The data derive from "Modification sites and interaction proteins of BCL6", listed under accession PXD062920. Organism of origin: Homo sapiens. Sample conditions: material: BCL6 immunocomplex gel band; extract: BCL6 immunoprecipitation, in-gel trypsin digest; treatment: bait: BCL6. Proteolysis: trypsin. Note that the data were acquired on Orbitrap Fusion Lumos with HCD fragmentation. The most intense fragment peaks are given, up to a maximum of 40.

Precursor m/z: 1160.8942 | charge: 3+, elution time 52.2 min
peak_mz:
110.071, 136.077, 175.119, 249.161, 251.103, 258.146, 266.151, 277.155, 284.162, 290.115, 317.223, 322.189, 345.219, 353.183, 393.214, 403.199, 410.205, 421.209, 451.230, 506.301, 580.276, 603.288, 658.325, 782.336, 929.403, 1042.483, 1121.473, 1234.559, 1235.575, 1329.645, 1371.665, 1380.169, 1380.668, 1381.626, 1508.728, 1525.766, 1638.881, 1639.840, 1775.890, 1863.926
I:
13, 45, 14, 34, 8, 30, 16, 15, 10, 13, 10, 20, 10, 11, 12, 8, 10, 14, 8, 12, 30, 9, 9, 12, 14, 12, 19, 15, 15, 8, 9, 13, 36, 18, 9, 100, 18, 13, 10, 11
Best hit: LYSGLSTPPASYSMYSHLPVSSLLFSDEEFR [90%]
Theoretical neutral mass: 3479.6595 Da
Error: +0.4 ppm
Explained intensity: 74%
Bonds covered: 13 of 30
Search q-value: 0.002
Taxon: Homo sapiens
Neutral mass: 3479.661 Da
Termini: one end was not made by the enzyme
Stretches of unproven order: L1-Y2, S3-G4, L5-T7, P8-S16, H17-L18, P19-V20, S21-L23, S26-D27
Labelled peaks: y1 +R (175.12), y2 +F (322.19), y3 +E (451.23), y4 +E (580.28), y6 +SD (782.34), y7 +F (929.40), y8 +L (1042.48), y11 +SSL (1329.65), y13 +PV (1525.77), y15 +HL (1775.89), y24++ (1380.17), b2 +LY (277.16), b4 +SG (421.21), y13-NH3 (1508.73), y24-NH3++ (1371.67), b4-H2O (403.20), a2 (249.16), a4 (393.21), internal-YS (251.10), internal-SGL (258.15), internal-PPA (266.15), internal-PVS (284.16), internal-PPAS (353.18), imm. H (110.07), imm. Y (136.08), y24++ isotope (1380.67)